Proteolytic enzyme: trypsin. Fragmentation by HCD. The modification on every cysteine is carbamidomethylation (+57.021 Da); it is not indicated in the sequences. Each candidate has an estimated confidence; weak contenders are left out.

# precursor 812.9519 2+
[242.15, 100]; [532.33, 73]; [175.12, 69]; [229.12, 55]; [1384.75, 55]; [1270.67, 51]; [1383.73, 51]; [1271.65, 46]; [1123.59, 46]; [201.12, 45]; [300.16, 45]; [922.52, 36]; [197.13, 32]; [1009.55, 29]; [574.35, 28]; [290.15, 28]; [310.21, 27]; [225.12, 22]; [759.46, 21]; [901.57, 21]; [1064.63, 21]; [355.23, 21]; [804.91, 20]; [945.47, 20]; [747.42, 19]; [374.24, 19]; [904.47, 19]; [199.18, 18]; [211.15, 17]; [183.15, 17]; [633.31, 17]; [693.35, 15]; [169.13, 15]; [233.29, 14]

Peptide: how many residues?
It has 13 residues.

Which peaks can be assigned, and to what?
y1: 175.12
y4: 532.33
y6: 759.46
y7: 922.52
y8: 1009.55
y9: 1123.59
y10: 1270.67
y11: 1383.73
b2: 242.15
b3: 355.23
b2-NH3: 225.12
IP-CO internal: 183.15
IP internal: 211.15
y11 isotope: 1384.75

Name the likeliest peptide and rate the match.
#1 IQLFNSYNIPFLR	confident

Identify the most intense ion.
The ion at m/z 242.15 is b2, corresponding to the first 2 residues (IQ), charge 1+.

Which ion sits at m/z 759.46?
The peak at m/z 759.46 is assigned to y6, which represents the last 6 residues (NIPFLR), charge 1+.

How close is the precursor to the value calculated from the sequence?
With a calculated m/z of 812.9459, the error comes to +7.3 ppm.